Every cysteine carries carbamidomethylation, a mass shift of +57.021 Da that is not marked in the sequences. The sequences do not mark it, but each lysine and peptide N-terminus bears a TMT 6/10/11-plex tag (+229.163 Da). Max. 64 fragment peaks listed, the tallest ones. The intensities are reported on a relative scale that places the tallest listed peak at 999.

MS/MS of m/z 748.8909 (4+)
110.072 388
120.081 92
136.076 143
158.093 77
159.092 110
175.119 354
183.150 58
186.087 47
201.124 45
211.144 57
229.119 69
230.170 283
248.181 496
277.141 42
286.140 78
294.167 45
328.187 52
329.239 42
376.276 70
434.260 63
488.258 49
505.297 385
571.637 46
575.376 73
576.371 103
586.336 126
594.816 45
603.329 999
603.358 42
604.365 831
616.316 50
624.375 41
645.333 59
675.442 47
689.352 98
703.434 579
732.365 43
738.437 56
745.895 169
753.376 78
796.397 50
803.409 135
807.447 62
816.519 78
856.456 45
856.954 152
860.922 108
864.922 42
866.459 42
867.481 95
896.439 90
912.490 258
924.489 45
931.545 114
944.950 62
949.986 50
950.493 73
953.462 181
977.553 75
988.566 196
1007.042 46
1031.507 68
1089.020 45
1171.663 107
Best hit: GFAVVLDGVNADDLGDHRPGLQAAAER 0.99
Modifications: only the fixed ones | Calculated monoisotopic mass: 2991.5365 Da | Intensity explained: 71% | Backbone bonds with an ion: 17 of 26 | From protein: Asparagine synthetase domain-containing protein (Synpcc7942_1387, Q31NF2) | Measured neutral mass: 2991.534 Da | Residues whose order the peaks leave open: G1-F2, G15-D16, H17-R18, P19-L21, Q22-E26
Fragment ions:
110.072 → imm(H)
120.081 → imm(F)
158.093 → y1-NH3
175.119 → y1
186.087 → internal-NA
201.124 → internal-LD-CO
229.119 → internal-LD
230.170 → tag ion
286.140 → internal-LDG
294.167 → internal-HR
328.187 → internal-VLD
434.260 → b2
505.297 → b3
576.371 → a4
594.816 → y11-NH3++
603.329 → y11++
604.365 → b4
645.333 → y6
675.442 → a5
689.352 → y13++
703.434 → b5
745.895 → y14++
803.409 → y15++
816.519 → b6
860.922 → y16++
896.439 → y17++
912.490 → y9
931.545 → b7
944.950 → y18-NH3++
953.462 → y18++
988.566 → b8
1031.507 → y20++
1089.020 → y21++
Likely also present: TLFHAGIDRQEVDWLLLHQANQR (4+, m/z 748.15): y4 488.258, y5 616.316, y6 753.376, y7 866.459

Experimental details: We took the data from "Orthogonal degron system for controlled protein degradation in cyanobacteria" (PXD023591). Source organism: Synechococcus elongatus PCC 7942 = FACHB-805. Recorded for this sample: strain: PCC 7942; method: TMT labelling, nanoLC-MS/MS Q Exactive HF-X, HCD DDA; mixed conditions: uninduced, 2 h induced, 4 h induced degron system (3 replicates each). Proteolytic enzyme: trypsin.